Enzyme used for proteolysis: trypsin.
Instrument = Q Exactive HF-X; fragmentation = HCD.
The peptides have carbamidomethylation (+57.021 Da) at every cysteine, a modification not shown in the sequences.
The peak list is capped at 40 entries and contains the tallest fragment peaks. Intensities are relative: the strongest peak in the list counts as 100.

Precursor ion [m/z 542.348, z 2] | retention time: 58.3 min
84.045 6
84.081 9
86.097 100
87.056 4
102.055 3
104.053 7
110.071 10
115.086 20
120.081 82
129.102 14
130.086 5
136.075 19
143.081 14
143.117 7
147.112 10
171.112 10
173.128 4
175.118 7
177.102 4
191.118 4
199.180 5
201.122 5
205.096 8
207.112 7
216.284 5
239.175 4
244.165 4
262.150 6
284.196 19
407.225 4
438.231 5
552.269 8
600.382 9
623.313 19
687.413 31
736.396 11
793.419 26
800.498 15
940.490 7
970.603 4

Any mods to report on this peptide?
No, none to report.

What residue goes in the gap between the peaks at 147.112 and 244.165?
The gap is 97.053, which matches proline (P), residue mass 97.053.

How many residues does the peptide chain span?
Number of residues: 10.

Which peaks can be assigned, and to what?
y1 +K = 147.112 | y2 +P = 244.165 | y5 +SIR = 600.382 | y6 +S = 687.413 | y7 +L = 800.498 | y9 +GL = 970.603 | b2 +LG = 171.112 | b3 +L = 284.196 | y1-H2O = 129.102 | y1-NH3 = 130.086 | a2 = 143.117 | imm. K-NH3 = 84.081 | imm. L/I = 86.097

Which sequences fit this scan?
LGLLSSIRPK (99%)

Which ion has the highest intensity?
The annotation at m/z 86.097 is imm. L/I, which stands for the immonium ion of leucine or isoleucine.

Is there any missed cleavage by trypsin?
None were missed.